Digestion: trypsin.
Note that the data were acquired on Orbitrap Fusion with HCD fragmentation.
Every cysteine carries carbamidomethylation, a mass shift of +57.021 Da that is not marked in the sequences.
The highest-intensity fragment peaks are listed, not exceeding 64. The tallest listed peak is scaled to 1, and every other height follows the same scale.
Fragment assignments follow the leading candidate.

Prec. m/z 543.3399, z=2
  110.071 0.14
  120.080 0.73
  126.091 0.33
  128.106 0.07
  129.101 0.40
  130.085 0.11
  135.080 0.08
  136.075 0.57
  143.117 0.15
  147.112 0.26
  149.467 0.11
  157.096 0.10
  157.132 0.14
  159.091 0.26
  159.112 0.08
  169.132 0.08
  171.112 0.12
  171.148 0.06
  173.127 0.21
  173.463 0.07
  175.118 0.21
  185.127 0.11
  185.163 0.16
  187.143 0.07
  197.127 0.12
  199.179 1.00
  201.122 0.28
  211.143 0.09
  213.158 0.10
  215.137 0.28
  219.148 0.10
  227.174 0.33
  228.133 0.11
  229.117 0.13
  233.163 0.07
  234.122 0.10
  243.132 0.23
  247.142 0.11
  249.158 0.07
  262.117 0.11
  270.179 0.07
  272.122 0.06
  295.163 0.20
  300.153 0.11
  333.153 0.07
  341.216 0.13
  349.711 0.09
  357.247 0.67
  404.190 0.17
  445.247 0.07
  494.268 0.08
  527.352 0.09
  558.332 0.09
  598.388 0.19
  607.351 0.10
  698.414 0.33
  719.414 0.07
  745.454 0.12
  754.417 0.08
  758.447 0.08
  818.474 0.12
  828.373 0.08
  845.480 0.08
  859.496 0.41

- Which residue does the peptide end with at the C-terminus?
  Lysine (K)

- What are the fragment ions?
  147.112 (y1 +K), 357.247 (y3 +PI), 527.352 (y5 +AV), 598.388 (y6 +A), 745.454 (y7 +F), 859.496 (y8 +N), 227.174 (b2 +II), 341.216 (b3 +N), 129.101 (y1-H2O), 130.085 (y1-NH3), 199.179 (a2), 333.153 (int. NFA), 404.190 (int. NFAA), 120.080 (immonium F)

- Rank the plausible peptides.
  IINFAAVPIK
ID confidence: 0.99